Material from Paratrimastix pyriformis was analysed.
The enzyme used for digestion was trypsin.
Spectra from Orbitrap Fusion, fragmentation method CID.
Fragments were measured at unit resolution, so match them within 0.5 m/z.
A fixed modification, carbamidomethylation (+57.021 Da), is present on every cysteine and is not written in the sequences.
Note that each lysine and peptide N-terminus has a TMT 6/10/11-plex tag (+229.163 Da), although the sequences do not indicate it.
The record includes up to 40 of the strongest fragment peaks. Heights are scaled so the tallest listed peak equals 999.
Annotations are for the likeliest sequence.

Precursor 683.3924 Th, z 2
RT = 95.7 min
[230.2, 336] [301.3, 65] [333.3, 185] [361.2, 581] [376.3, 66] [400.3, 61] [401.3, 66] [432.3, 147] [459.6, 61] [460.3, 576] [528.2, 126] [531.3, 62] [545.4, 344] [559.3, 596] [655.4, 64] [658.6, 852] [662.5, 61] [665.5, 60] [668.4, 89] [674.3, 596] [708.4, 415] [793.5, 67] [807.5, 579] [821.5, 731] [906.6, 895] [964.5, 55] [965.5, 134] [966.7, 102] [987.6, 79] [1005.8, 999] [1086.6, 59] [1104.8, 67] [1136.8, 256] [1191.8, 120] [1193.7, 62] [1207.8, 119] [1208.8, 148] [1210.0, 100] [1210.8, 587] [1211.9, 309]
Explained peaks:
  545.4 y5
  708.4 y6
  807.5 y7
  906.6 y8
  1005.8 y9
  460.3 b2
  559.3 b3
  658.6 b4
  821.5 b5
  1104.8 b8
  1191.8 b9
  528.2 y5-NH3
  1086.6 b8-H2O
  333.3 a1
  432.3 a2
  531.3 a3
  793.5 a5
  361.2 y3 or b1
  674.3 prec-H2O++
Sequence: MVVVYPSVSR - very strong
Formula: C59[13C]4H105N14[15N]O16S; Calculated monoisotopic mass: 1364.7689 Da; Precursor error: +1.0 ppm; Matched intensity: 74%; Bonds covered: 7 of 9; Protein's organism: Paratrimastix pyriformis; Termini: one end was not made by the enzyme; Residues whose order the peaks leave open: P6-V8